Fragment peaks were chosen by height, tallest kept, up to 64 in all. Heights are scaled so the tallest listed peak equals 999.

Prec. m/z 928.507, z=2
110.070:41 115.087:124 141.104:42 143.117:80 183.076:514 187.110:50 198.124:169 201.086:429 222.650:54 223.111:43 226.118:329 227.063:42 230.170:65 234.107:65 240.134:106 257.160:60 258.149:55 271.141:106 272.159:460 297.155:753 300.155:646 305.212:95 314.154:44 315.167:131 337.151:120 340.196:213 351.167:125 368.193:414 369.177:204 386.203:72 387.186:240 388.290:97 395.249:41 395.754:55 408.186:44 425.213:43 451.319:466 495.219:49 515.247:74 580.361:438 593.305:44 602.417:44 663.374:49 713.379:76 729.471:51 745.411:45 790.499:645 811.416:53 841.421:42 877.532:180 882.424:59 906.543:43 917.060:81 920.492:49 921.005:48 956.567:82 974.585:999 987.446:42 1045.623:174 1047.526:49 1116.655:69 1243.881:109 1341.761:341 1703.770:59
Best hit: (+42.01)-SAVSQPQAAPSPLEK(+304.21) [99%]
Explained intensity: 77%
Source protein: Actin-binding LIM protein 2 (ABLIM2, Q6H8Q1)
Position in protein: 2-16
Taxon: Homo sapiens
Stretches of unproven order: S1-A2, P6-Q7, P12-L13
What each peak is: 974.585 y(6) | 297.155 internal PQA | 300.155 b(3) | 790.499 y(4) | 183.076 b(2)-H2O | 451.319 y(1) | 272.159 a(3) | 580.361 y(2) | 201.086 b(2) | 368.193 internal PQAA | 1341.761 y(10) | 226.118 internal QP | 387.186 b(4) | 369.177 b(4)-H2O | 877.532 y(5) | 1045.623 y(7) | 198.124 internal QP-CO | 315.167 internal VSQ | 271.141 internal QAA | 240.134 internal AAP | 305.212 cleaved tag | 956.567 y(6)-H2O | 515.247 b(5) | 386.203 internal AVSQ | 1116.655 y(8) | 882.424 b(9) | 425.213 internal QPQA

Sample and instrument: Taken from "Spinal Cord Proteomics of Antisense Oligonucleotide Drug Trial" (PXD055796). Origin (species): Homo sapiens. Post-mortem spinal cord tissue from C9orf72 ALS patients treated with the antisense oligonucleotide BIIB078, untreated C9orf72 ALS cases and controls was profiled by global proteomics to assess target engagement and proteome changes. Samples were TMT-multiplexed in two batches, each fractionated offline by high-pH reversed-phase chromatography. Conditions of this sample: run type: fraction series; material: spinal cord tissue; extract: high-pH reversed-phase peptide fraction; fraction: 57. The peptides come from proteins digested with trypsin. The instrument in this experiment was Orbitrap Astral; ions were fragmented by HCD.